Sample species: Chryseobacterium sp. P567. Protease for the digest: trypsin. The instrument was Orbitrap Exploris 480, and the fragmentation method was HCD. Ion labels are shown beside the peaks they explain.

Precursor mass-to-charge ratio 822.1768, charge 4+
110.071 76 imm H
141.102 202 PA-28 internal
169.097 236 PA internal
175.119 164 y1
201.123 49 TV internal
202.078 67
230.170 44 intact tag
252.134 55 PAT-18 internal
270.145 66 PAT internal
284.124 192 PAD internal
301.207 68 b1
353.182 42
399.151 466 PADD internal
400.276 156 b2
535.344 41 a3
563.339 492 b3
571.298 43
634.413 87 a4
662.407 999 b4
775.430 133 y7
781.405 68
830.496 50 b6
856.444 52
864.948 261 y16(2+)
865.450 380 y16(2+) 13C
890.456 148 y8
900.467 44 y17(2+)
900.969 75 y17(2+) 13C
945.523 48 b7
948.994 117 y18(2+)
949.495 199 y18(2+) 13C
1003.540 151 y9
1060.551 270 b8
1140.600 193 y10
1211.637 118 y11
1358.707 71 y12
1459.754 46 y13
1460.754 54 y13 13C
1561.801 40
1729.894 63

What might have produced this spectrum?
[TMT6plex]-AVYVPADDLTDPAPATTFAHLDATTVLDR
Probability: 99%

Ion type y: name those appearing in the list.
y1, y7, y8, y9, y10, y11, y12, y13, y16, y17 and y18.